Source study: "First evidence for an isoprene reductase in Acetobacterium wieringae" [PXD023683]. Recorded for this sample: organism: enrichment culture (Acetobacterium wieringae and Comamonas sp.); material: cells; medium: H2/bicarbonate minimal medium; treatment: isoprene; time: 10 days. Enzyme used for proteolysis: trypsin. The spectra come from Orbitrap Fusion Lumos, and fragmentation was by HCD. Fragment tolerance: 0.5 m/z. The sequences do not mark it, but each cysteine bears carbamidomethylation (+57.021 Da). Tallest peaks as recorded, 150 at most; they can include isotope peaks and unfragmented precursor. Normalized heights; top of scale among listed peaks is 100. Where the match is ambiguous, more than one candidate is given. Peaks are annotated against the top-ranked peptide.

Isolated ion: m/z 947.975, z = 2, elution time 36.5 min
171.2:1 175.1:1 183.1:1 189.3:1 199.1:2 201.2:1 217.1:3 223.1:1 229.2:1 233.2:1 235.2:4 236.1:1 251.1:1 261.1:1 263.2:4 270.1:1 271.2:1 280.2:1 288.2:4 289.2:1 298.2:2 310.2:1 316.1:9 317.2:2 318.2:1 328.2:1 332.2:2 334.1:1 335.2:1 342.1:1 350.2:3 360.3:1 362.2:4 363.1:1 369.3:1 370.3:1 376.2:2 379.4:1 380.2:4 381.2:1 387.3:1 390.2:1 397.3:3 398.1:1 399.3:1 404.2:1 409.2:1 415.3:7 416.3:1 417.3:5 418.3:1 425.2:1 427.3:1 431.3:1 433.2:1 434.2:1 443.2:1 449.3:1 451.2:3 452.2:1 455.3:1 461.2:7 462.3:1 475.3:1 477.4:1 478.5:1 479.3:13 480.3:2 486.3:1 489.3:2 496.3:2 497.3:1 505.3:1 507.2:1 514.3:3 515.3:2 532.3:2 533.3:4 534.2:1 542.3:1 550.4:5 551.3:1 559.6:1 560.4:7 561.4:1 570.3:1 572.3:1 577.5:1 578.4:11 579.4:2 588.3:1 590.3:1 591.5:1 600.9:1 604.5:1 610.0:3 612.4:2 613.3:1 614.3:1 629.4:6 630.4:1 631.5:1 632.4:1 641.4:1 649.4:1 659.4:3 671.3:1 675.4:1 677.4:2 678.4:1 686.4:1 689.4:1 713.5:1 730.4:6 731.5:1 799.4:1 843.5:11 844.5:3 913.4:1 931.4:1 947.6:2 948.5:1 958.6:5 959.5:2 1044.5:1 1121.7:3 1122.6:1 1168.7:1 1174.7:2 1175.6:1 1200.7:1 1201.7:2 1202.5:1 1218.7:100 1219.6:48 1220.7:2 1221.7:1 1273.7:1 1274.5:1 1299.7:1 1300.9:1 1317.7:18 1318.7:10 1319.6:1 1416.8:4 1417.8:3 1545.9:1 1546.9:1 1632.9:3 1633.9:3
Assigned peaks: 288.2 -> y2, 417.3 -> y3, 629.4 -> y5, 730.4 -> y6, 843.5 -> y7, 958.6 -> y8, 1121.7 -> y9, 1218.7 -> y10, 610.0 -> y10²⁺, 1317.7 -> y11, 1416.8 -> y12, 1632.9 -> y14, 263.2 -> b2, 350.2 -> b3, 479.3 -> b4, 578.4 -> b5, 514.3 -> y4-H2O, 461.2 -> b4-H2O, 560.4 -> b5-H2O, 235.2 -> a2, 451.2 -> a4, 550.4 -> a5, 418.3 -> y3 isotope, 462.3 -> b4-H2O isotope, 480.3 -> b4 isotope, 561.4 -> b5-H2O isotope, 579.4 -> b5 isotope, 630.4 -> y5 isotope, 731.5 -> y6 isotope, 844.5 -> y7 isotope, 959.5 -> y8 isotope, 1122.6 -> y9 isotope, 1219.6 -> y10 isotope, 1318.7 -> y11 isotope, 1417.8 -> y12 isotope, 1633.9 -> y14 isotope
Ranking:
1. VYSEVVPYDITPDEIR (prob. 99%)
Calculated mass: 1893.9360 Da
Intensity explained: 71%
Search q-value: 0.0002
Residues whose order the peaks leave open: V1-Y2, P12-D13, I15-R16